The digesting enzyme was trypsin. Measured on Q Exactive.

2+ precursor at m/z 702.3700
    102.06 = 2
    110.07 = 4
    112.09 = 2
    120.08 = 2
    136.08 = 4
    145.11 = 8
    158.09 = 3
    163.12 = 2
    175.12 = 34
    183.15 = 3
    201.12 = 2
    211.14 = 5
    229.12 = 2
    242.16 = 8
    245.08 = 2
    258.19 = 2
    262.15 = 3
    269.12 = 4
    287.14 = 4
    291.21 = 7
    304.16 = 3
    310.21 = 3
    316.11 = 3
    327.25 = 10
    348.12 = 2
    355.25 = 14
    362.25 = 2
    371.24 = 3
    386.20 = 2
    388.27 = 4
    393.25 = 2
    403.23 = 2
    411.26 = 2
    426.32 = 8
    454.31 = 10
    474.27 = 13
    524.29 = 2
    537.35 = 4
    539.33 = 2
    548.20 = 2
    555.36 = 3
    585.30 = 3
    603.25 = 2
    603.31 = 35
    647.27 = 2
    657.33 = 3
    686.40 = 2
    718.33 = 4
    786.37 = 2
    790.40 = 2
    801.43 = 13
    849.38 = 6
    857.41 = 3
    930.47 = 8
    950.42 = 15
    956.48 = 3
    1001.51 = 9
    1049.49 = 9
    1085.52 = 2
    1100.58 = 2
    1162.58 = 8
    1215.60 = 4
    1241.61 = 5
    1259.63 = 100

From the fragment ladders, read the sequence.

The precursor appears at m/z 702.3700 with charge 2+; its neutral mass is 1402.725 Da.

From the C-terminus, the y series, with water plus one proton (19.018) as its origin:
y1 175.12: +156.10 = R
y2 304.16: +129.04 = E
y3 403.23: +99.07 = V
y4 474.27: +71.04 = A
y5 603.31: +129.04 = E
y6 718.33: +115.02 = D
y7 849.38: +131.05 = M
y8 950.42: +101.04 = T
y9 1049.49: +99.07 = V
y10 1162.58: +113.09 = L/I
Difference between MH+ and the last y ion: 241.15 = P with the terminal +144.10

b ions read from the N-terminal end; the starting point is a proton (1.007):
b1 242.16: +241.15 = P with the terminal +144.10
b2 355.25: +113.09 = L/I
b3 454.31: +99.06 = V
b4 555.36: +101.05 = T
b5 686.40: +131.04 = M
b6 801.43: +115.03 = D
b7 930.47: +129.04 = E
b8 1001.51: +71.04 = A
b9 1100.58: +99.07 = V
From: last b ion; to: whole peptide (MH+ - H2O); difference: 285.14 = tentatively E + R, or V + W, order unknown

The peptide assignment is (itraq4)-PLVTMDEAVER, for which the calculated mass is 1402.725 Da. Caveat: nothing in these steps tells L from I.

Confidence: confident, 99%
Fragment ions: 102.06 is Imm-E, 112.09 is Imm-R-NH3, 145.11 is cleaved tag, 158.09 is y1-NH3, 175.12 is y1, 201.12 is internal VT, 229.12 is internal VE, 242.16 is b1, 245.08 is internal DE, 287.14 is y2-NH3, 304.16 is y2, 316.11 is internal DEA, 327.25 is a2, 348.12 is internal TMD, 355.25 is b2, 386.20 is y3-NH3, 403.23 is y3, 426.32 is a3, 454.31 is b3, 474.27 is y4, 537.35 is b4-H2O, 555.36 is b4, 585.30 is y5-H2O, 603.31 is y5, 686.40 is b5, 718.33 is y6, 801.43 is b6, 849.38 is y7, 930.47 is b7, 950.42 is y8, 1001.51 is b8, 1049.49 is y9, 1100.58 is b9, 1162.58 is y10